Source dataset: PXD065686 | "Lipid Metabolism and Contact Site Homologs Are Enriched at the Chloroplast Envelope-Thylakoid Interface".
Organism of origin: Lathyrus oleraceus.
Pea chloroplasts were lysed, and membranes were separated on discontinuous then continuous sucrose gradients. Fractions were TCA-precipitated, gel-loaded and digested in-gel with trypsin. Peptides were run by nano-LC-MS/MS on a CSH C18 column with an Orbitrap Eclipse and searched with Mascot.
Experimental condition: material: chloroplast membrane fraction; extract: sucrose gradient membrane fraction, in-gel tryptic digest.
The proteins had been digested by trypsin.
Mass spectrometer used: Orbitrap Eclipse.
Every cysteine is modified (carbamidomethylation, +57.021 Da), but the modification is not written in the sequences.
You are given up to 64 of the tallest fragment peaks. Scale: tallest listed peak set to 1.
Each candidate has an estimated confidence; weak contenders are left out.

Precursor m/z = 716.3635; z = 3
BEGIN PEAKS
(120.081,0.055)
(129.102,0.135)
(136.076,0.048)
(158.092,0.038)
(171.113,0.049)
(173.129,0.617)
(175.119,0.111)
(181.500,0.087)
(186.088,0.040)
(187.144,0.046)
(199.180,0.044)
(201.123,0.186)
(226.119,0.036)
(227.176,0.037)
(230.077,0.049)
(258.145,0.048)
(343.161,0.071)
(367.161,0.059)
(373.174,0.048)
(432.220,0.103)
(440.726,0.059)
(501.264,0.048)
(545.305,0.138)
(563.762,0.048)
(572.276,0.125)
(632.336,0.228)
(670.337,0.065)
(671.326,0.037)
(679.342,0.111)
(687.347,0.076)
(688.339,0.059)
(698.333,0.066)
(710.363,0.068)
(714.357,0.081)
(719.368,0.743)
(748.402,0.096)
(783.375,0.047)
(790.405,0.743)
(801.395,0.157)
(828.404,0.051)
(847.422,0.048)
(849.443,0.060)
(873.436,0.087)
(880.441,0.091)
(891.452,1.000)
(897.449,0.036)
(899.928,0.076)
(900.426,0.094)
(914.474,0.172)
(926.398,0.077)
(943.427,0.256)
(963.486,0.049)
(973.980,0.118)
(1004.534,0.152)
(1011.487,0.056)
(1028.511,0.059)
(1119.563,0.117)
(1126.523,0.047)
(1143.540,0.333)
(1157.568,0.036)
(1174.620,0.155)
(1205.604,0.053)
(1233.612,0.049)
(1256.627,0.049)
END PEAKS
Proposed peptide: SLGDKWNLNDLTASSIQER - almost certain, 99%
Mods: none; Molecular formula: C91H147N27O33; Mass error: +1.5 ppm; Cleavages seen: 16 of 18; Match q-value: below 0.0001; Protein: Uncharacterized protein (KIW84_015818, A0A9D5H117); Residues: 38-56; Protein's organism: Pisum sativum; Measured neutral mass: 2146.069 Da
Marked peaks:
158.092	y1-NH3
171.113	internal LG
173.129	a2
175.119	y1
201.123	b2
230.077	internal ND
258.145	b3
343.161	internal LND
373.174	b4
432.220	y3
501.264	b5
545.305	y4
563.762	b10-NH3²⁺
572.276	b10²⁺
632.336	y5
670.337	b12-H2O²⁺
679.342	b12²⁺
687.347	b6
710.363	precursor-H2O³⁺
719.368	y6
783.375	b7-H2O
790.405	y7
801.395	b7
873.436	y8-H2O
891.452	y8
897.449	b8-NH3
914.474	b8
973.980	y17²⁺
1004.534	y9
1011.487	b9-NH3
1028.511	b9
1119.563	y10
1126.523	b10-NH3
1143.540	b10
1233.612	y11
1256.627	b11